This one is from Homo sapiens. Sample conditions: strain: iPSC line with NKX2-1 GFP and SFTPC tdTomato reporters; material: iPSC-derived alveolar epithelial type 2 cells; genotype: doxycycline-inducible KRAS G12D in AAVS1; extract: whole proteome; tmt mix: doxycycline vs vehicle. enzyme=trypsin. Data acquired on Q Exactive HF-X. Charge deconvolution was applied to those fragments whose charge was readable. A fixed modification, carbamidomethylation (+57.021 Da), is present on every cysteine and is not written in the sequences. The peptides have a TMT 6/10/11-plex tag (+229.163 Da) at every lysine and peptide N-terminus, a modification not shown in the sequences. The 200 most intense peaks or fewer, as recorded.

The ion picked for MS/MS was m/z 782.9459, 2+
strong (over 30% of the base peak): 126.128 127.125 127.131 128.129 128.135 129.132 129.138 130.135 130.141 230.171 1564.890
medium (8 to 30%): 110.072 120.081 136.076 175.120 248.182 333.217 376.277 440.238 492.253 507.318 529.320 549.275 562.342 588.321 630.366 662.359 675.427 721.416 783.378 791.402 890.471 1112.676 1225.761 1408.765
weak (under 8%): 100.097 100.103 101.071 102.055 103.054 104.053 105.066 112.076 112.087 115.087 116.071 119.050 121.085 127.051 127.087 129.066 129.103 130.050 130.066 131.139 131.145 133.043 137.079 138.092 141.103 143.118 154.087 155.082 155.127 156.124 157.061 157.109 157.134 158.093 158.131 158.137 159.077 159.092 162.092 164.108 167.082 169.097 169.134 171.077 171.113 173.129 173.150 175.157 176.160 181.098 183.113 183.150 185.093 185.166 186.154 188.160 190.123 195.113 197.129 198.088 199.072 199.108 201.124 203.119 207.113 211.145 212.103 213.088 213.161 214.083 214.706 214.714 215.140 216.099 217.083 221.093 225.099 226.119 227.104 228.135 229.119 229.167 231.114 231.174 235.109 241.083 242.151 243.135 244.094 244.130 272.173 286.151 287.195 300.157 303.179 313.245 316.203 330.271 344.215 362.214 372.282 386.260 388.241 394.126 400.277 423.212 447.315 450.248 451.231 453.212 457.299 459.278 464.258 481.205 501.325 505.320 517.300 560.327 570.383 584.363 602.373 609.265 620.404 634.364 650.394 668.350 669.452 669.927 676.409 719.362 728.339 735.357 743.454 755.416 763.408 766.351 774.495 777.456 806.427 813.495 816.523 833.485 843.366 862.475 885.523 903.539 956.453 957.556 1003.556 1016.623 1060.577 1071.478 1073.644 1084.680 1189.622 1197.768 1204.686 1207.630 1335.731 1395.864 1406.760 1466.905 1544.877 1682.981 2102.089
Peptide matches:
1) MMGLEVLGEK 99%
Mods: only the fixed ones
Chemical formula: C63[13C]8H123N13[15N]2O19S2
Monoisotopic mass: 1563.8770 Da
Intensity explained: 63%
Species: Homo sapiens
Precursor neutral mass: 1563.877 Da
Stretches of unproven order: none
Fragment assignments: 102.055 -> imm E; 104.053 -> imm M; 126.128 -> reporter; 127.125 -> reporter; 127.131 -> reporter; 128.129 -> reporter; 128.135 -> reporter; 129.132 -> reporter; 129.138 -> reporter; 130.135 -> reporter; 130.141 -> reporter; 131.139 -> reporter; 131.145 -> reporter; 230.171 -> whole tag; 231.174 -> whole tag iso1; 300.157 -> int(GLE); 333.217 -> a1; 376.277 -> y1; 464.258 -> a2; 492.253 -> b2; 505.320 -> y2; 549.275 -> b3; 562.342 -> y3; 634.364 -> a4; 662.359 -> b4; 675.427 -> y4; 763.408 -> a5; 774.495 -> y5; 791.402 -> b5; 862.475 -> a6; 885.523 -> y6-H2O; 890.471 -> b6; 903.539 -> y6; 1003.556 -> b7; 1016.623 -> y7; 1060.577 -> b8; 1073.644 -> y8; 1189.622 -> b9; 1204.686 -> y9; 1564.890 -> parent